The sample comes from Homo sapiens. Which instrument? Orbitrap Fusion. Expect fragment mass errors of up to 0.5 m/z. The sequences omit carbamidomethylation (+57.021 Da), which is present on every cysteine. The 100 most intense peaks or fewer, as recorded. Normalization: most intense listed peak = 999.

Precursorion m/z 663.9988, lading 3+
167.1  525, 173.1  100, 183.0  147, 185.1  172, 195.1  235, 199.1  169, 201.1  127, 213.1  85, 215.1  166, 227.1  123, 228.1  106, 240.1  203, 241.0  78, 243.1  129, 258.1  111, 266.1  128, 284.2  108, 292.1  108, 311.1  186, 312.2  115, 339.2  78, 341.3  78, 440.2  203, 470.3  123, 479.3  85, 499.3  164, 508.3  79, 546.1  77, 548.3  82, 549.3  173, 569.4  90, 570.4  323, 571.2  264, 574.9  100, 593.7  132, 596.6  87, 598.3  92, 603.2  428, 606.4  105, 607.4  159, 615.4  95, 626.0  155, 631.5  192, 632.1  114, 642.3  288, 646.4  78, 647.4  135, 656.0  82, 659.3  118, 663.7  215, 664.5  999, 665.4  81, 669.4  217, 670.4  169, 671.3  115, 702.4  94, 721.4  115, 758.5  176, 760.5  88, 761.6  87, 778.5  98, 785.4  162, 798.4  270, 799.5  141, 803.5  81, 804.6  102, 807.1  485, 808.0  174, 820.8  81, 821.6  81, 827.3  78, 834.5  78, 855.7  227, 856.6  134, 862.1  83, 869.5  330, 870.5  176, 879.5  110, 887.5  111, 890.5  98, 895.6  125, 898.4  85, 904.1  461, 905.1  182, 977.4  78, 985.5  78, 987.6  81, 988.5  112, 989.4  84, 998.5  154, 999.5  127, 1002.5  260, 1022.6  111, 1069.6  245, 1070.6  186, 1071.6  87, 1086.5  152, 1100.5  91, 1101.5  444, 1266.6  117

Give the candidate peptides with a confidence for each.
IS(ph)PPIK(+8)EEETK(+8)GDSVEK(+8)
ID confidence: 0.99

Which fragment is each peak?
284.2 y2, 440.2 y8(2+), 470.3 y4, 569.4 y10(2+), 626.0 b11-98(2+), 631.5 p-98(3+), 642.3 y6, 758.5 y13(2+), 778.5 y7, 804.6 b14(2+), 807.1 y14(2+), 855.7 y15(2+), 869.5 b16-98(2+), 879.5 y8, 1266.6 y11

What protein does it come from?
Zinc finger CCCH domain-containing protein 14 (ZC3H14, Q6PJT7), residues 408 to 424.

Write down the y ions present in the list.
y2, y4, y6, y7, y8, y10, y11, y13, y14 and y15.

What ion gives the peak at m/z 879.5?
The ion y8 accounts for m/z 879.5: the last 8 residues (TKGDSVEK), charge 1+.

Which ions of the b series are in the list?
b14.